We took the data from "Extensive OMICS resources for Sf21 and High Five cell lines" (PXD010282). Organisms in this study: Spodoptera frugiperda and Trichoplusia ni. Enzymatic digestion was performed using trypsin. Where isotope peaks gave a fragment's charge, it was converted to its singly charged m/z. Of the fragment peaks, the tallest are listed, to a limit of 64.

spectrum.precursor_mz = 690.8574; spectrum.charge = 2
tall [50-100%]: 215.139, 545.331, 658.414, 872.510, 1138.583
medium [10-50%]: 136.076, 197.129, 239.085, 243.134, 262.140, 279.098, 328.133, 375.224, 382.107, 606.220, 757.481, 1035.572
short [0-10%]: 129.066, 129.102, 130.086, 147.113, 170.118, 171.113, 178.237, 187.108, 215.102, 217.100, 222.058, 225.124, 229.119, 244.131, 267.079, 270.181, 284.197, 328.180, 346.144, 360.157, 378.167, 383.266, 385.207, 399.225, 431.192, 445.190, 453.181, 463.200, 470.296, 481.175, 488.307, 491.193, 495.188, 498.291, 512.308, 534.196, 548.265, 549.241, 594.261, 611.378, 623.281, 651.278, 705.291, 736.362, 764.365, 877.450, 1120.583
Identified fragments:
  147.113 y1 +K
  262.140 y2 +D
  375.224 y3 +L
  488.307 y4 +L
  545.331 y5 +G
  658.414 y6 +L
  757.481 y7 +V
  872.510 y8 +D
  1035.572 y9 +Y
  1138.583 y10 +C
  243.134 b2 +EI
  346.144 b3 +C
  129.102 y1-H2O
  130.086 y1-NH3
  244.131 y2-H2O
  470.296 y4-H2O
  225.124 b2-H2O
  328.133 b3-H2O
  491.193 b4-H2O
  606.220 b5-H2O
  705.291 b6-H2O
  215.139 a2
  171.113 LG internal
  187.108 DV-CO internal
  215.102 DV internal
  217.100 IC internal
  229.119 LD internal
  239.085 CY-CO internal
  267.079 CY internal
  270.181 VLG internal
  279.098 YD internal
  284.197 LGL internal
  378.167 YDV internal
  382.107 CYD internal
  383.266 VLGL internal
  385.207 DVLG internal
  399.225 GLLD internal
  481.175 CYDV internal
  495.188 ICYD internal
  136.076 immonium Y
ID: EICYDVLGLLDK [high, 99%]
Mods: none | Formula: C62H101N13O20S | Calculated mass: 1379.7007 Da | Precursor neutral mass: 1379.700 Da | Order taken from the database: E1-I2